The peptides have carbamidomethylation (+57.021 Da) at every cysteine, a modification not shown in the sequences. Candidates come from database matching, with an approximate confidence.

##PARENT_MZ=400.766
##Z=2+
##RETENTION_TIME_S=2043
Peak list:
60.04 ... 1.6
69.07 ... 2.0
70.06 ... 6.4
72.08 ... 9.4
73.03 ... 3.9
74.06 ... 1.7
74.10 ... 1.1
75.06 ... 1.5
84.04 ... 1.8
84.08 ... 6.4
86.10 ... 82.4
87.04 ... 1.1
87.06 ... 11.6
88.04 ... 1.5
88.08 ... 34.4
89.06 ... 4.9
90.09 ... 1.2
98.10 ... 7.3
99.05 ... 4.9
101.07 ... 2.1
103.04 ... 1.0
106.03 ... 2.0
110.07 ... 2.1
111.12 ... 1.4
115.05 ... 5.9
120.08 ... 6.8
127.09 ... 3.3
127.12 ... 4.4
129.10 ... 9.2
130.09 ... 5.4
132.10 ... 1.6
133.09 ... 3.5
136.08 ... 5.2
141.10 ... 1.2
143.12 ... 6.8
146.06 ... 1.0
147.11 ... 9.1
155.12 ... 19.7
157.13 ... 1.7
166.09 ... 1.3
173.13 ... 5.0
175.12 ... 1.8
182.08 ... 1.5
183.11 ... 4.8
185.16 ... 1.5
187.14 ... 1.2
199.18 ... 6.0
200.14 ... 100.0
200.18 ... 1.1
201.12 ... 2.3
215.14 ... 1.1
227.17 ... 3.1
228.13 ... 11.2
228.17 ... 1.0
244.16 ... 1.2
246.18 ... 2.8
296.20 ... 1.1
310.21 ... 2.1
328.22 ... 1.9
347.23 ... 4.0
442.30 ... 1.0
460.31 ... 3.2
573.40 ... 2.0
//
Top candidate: VAGILTVK (moderate)
Measured neutral mass: 799.517 Da
Peak labels: 147.11 = y1 +K; 246.18 = y2 +V; 347.23 = y3 +T; 460.31 = y4 +L; 573.40 = y5 +I; 228.13 = b3 +VAG; 129.10 = y1-H2O; 130.09 = y1-NH3; 228.17 = y2-H2O; 442.30 = y4-H2O; 143.12 = a2; 200.14 = a3; 173.13 = int. TV-CO; 183.11 = int. TV-H2O; 187.14 = int. LT-CO; 199.18 = int. IL-CO; 201.12 = int. TV; 215.14 = int. LT; 227.17 = int. IL; 310.21 = int. ILT-H2O; 328.22 = int. ILT; 72.08 = imm V; 74.06 = imm T; 84.08 = imm K-NH3; 86.10 = imm L/I

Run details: Cleaved with trypsin. Dissociation method: HCD.